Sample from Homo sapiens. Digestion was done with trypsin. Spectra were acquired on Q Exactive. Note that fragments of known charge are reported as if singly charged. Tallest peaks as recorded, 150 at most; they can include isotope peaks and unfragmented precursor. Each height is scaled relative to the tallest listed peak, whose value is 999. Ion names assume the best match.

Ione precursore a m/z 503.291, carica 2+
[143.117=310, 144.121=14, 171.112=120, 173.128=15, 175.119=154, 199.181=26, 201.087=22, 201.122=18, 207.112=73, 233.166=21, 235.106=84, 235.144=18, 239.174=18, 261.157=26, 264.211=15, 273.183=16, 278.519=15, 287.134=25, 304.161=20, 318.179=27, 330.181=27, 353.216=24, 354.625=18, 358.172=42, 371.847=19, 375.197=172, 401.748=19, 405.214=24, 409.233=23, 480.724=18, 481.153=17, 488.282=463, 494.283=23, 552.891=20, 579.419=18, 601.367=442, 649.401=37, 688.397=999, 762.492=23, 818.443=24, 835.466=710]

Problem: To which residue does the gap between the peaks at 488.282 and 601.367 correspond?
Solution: Spacing 113.085 -> leucine or isoleucine (L/I), residue mass 113.084.

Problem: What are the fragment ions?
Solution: 175.119 [y1] | 304.161 [y2] | 375.197 [y3] | 488.282 [y4] | 601.367 [y5] | 688.397 [y6] | 835.466 [y7] | 171.112 [b2] | 318.179 [b3] | 405.214 [b4] | 287.134 [y2-NH3] | 358.172 [y3-NH3] | 818.443 [y7-NH3] | 409.233 [y7-H2O^2+] | 143.117 [a2] | 494.283 [p-H2O^2+] | 173.128 [SL-CO internal] | 201.087 [AE internal] | 201.122 [SL internal] | 207.112 [FS-CO internal] | 233.166 [LF-CO internal] | 235.106 [FS internal] | 261.157 [LF internal] | 144.121 [a2 isotope]

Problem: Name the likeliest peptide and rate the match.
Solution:
1. GLFSLLAER [0.99]

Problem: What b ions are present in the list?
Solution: b2, b3 and b4.